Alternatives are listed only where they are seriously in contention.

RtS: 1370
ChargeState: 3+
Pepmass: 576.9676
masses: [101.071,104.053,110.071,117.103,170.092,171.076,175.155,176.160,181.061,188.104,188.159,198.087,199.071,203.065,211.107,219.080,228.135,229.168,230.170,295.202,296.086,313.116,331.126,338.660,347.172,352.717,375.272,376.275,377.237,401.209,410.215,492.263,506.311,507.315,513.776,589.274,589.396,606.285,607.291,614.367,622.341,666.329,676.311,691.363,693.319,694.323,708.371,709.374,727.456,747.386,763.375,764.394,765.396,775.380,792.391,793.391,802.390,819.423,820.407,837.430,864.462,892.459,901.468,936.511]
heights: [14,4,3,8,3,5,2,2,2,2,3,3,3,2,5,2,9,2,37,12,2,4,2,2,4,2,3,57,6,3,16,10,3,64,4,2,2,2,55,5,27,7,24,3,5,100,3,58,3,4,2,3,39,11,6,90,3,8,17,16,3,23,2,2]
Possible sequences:
1. [TMT6plex]-FDDSVVQSDMK[TMT6plex]	firm
Molecular formula: C69[13C]8H123N15[15N]2O25S; Calculated monoisotopic mass: 1727.8806 Da; Mass error: +0.2 ppm; Bond coverage: 10 of 10; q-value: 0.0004; Protein match: Heat shock cognate 71 kDa protein (HSPA8, O73885); Observed mass: 1727.881 Da; Order not fixed by the main ion series: none
Interpreted peaks:
immonium Q 101.07
immonium M 104.05
internal DS 203.07
internal VQ 228.14
intact tag 230.17
internal QSD-H2O 313.12
internal QSD 331.13
y1 376.28
b1 377.24
y5-H2O²⁺ 410.22
b2 492.26
y2 507.32
b3 607.29
y3 622.34
a4 666.33
b4-H2O 676.31
y4-H2O 691.36
b4 694.32
y4 709.37
a5 765.40
b5-H2O 775.38
b5 793.39
y5-H2O 819.42
y5-NH3 820.41
y5 837.43
a6 864.46
b6 892.46

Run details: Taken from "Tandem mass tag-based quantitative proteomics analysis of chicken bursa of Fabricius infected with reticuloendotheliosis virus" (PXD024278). Sample from Gallus gallus. Sample conditions: strain: specific-pathogen-free chicken; material: bursa of Fabricius; fraction: 5. The sample was digested using trypsin. Fragment spectra were generated by HCD and measured on Q Exactive Plus.